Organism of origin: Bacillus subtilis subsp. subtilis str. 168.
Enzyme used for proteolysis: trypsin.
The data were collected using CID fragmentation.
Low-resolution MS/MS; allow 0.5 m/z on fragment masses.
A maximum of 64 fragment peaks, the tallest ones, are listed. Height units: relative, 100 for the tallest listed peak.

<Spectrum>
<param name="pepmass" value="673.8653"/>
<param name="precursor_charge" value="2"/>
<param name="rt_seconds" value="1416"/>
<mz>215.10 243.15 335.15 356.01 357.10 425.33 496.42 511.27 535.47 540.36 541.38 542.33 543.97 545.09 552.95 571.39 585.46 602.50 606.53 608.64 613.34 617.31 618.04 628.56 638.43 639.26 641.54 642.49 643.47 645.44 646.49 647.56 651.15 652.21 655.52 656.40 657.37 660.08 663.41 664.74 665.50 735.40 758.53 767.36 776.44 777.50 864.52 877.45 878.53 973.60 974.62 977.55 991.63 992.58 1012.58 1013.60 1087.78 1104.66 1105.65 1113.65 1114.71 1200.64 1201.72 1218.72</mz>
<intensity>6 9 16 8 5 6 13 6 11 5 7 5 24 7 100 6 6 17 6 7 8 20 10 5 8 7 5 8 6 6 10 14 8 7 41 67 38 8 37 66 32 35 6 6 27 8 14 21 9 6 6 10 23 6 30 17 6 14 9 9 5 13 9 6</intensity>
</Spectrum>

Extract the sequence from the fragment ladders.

The neutral mass is 1345.716 Da for the 2+ precursor at m/z 673.8653.

Starting from water plus a proton (19.018), the y series reads from the C-terminus:
y(n) 335.15: +316.13 = possibly C(+57.02) + R (order not shown)
y(n) 606.53: +271.38 = possibly D + R (order not shown)
y(n) 663.41: +56.88 = G
y(n) 776.44: +113.03 = L/I
y(n) 877.45: +101.01 = T
y(n) 991.63: +114.18 = N
y(n) 1104.66: +113.03 = L/I
From the final y ion to the whole peptide (MH+): 242.06 = possibly E + L/I, or K/Q + N (order not shown)

b ladder as read from the N-terminus, with a proton (1.007) as the base:
b2 243.15: +242.14 = possibly E + L/I, or K/Q + N (order not shown)
b(n) 571.39: +328.24 = unidentified residues
b(n) 1012.58: +441.19 = unidentified residues
b(n) 1113.65: +101.07 = T
b(n) 1200.64: +86.99 = S
MH+ - H2O - last b ion: 128.07 = K/Q

So far the sequence reads <242.14>LNTLG<271.38>TS(K/Q), with masses in place of the unread parts. Each L may be isoleucine.

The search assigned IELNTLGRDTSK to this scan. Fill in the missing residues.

IE weighs 242.127, for the gap of 242.14.
RD weighs 271.128, for the gap of 271.38.
Total: 1345.720 Da calculated, 1345.716 Da from the precursor.

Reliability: very strong
Peaks accounted for:
ion	m/z
y3	335.15
y5	606.53
y6	663.41
y7	776.44
y8	877.45
y9	991.63
y9^2	496.42
y10	1104.66
y10^2	552.95
y11^2	617.31
b2	243.15
b5	571.39
b9	1012.58
b10	1113.65
b11	1200.64
y6-H2O	645.44
y7-H2O	758.53
y9-H2O	973.60
y9-NH3	974.62
y10-H2O^2	543.97
a2	215.10
precursor-H2O^2	664.74
y7+i	777.50
y8+i	878.53
y9+i	992.58
b9+i	1013.60
y10+i	1105.65
b10+i	1114.71
b11+i	1201.72